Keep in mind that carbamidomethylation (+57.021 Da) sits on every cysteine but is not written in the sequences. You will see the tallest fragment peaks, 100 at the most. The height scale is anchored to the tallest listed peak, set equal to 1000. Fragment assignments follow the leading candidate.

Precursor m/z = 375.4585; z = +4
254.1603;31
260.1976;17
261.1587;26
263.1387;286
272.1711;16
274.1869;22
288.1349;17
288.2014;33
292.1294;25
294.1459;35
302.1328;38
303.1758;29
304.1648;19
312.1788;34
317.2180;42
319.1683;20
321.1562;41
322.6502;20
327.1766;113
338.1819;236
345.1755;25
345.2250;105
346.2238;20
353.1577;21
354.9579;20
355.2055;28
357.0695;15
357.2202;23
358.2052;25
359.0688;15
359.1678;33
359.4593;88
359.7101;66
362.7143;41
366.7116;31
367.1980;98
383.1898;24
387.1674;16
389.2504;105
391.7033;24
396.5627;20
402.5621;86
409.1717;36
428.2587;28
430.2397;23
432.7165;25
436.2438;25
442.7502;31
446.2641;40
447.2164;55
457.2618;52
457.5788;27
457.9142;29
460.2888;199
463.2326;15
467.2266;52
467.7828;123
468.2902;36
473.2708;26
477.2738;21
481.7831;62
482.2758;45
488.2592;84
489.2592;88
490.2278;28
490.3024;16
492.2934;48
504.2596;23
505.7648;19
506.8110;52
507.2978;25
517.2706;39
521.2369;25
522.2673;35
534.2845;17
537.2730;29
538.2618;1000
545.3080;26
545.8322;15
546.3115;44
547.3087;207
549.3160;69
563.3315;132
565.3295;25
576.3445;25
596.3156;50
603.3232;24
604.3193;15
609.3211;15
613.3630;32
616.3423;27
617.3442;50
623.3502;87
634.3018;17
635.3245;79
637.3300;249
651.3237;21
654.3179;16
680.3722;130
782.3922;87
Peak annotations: y2 (294.1459); y3 (409.1717); y4 (537.2730); b2 (254.1603); b5^2 (327.1766); b8^2 (481.7831); b9^2 (545.8322); b10^3 (402.5621); y3-64 (345.1755); b8-17^2 (473.2708); prec-64^4 (359.4593); prec-64^4+i (359.7101)
Suggested sequence: RPQDRVPLKDM[Oxidation]K
ID confidence: 90%
Modifications: oxidation on M11 | Share of listed intensity explained: 10% | Neutral mass: 1497.805 Da
Probably co-isolated: AGYATLR/2 at m/z 376.21, with y2 (288.2014); b3 (292.1294); y3 (389.2504); y4 (460.2888); y5 (623.3502); y6 (680.3722)

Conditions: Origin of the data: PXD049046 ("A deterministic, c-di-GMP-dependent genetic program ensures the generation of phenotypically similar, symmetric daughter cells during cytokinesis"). The sample was obtained from Myxococcus xanthus. Recorded for this sample: material: cells; treatment: biotin 100 µM and cephalexin 35 µg/ml; time: 4 h; medium: 1% CTT liquid medium; extract: streptavidin enrichment of biotinylated proteins, on-bead tryptic digest. Enzyme: trypsin. These are HCD spectra acquired on Orbitrap Exploris 480.